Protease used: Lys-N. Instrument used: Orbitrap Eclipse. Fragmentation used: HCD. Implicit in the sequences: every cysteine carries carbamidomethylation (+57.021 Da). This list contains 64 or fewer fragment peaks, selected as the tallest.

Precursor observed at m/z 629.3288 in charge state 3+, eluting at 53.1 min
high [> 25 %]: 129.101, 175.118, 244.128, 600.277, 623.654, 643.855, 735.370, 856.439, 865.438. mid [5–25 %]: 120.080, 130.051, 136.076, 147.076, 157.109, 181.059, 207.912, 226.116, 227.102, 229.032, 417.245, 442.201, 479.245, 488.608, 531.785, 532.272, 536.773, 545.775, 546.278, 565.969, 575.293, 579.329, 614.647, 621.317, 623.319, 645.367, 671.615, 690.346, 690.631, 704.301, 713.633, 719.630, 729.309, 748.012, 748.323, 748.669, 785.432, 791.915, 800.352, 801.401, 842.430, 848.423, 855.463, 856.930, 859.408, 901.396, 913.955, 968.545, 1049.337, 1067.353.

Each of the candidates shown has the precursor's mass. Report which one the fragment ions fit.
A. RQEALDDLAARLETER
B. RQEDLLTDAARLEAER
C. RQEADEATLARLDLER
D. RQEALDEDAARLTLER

C
Matched b and y fragment ions: 5 for A, 5 for B, 16 for C and 7 for D.

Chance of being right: 99%
Peaks accounted for: 175.118 -> y1, 417.245 -> y3, 532.272 -> y4, 645.367 -> y5, 579.329 -> y10²⁺, 643.855 -> y11²⁺, 801.401 -> y14²⁺, 865.438 -> y15²⁺, 600.277 -> b5, 729.309 -> b6, 800.352 -> b7, 901.396 -> b8, 621.317 -> b11²⁺, 735.370 -> b13²⁺, 791.915 -> b14²⁺, 856.439 -> b15²⁺, 157.109 -> y1-H2O, 855.463 -> y7-NH3, 968.545 -> y8-NH3, 856.930 -> y15-NH3²⁺, 442.201 -> b8-H2O²⁺, 623.319 -> prec-H2O³⁺, 623.654 -> prec-NH3³⁺